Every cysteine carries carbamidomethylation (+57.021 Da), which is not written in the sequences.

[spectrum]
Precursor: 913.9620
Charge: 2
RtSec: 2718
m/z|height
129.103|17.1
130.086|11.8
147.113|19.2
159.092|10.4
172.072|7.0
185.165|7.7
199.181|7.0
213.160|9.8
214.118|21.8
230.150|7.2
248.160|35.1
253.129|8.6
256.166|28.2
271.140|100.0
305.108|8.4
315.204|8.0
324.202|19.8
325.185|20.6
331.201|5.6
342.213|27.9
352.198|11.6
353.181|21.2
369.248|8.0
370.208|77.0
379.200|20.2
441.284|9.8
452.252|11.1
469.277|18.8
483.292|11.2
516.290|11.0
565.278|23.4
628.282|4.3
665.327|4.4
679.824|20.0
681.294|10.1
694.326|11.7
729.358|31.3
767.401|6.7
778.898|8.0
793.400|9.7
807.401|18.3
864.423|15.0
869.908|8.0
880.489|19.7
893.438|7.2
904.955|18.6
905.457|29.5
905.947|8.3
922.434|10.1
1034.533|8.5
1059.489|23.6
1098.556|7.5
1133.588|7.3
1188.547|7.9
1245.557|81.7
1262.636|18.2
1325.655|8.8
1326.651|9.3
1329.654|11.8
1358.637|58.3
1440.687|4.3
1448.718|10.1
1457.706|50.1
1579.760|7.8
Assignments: y1 (147.113); y2 (248.160); y3 (379.200); y4 (565.278); y5 (694.326); y7 (922.434); y8 (1059.489); y10 (1245.557); y11 (1358.637); y11 2+ (679.824); y12 (1457.706); y12 2+ (729.358); y13 2+ (778.898); y14 2+ (807.401); y15 2+ (864.423); b2 (214.118); b3 (271.140); b4 (370.208); b5 (469.277); b10 (1034.533); b11 (1133.588); b12 (1262.636); b13 (1448.718); b14 (1579.760); y1-H2O (129.103); y1-NH3 (130.086); y2-H2O (230.150); y12-NH3 (1440.687); b3-H2O (253.129); b4-H2O (352.198); b4-NH3 (353.181); b5-NH3 (452.252); a4 (342.213); a5 (441.284); precursor-H2O 2+ (904.955); NG internal (172.072); VI-CO internal (185.165); VI internal (213.160); GVV internal (256.166); GVVI internal (369.248); immonium W (159.092); precursor-H2O 2+ 13C (905.457)
Peptide: VNGVVIGEHEVEWMTK
Conf.: 0.99
Chemical formula: C81H127N21O25S; Theoretical neutral mass: 1825.9033 Da; Precursor mass error: +3.4 ppm; Matched intensity: 81%; Backbone bonds with an ion: 14 of 15; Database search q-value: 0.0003; Source protein: PurE domain-containing protein (PSYICH_LOCUS7516, A0A9P0GA29); Protein positions: 158-173; Taxon: Psylliodes chrysocephalus; Observed mass: 1825.909 Da

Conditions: Sample: Psylliodes chrysocephalus. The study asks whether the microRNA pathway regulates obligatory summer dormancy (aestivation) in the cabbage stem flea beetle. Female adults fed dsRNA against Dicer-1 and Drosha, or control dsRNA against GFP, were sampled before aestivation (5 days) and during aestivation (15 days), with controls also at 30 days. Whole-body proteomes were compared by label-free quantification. Conditions of this sample: material: whole body, adult females (pool of 4). Protease for the digest: trypsin. The fragmentation method was HCD, and the measurements were made on Q Exactive.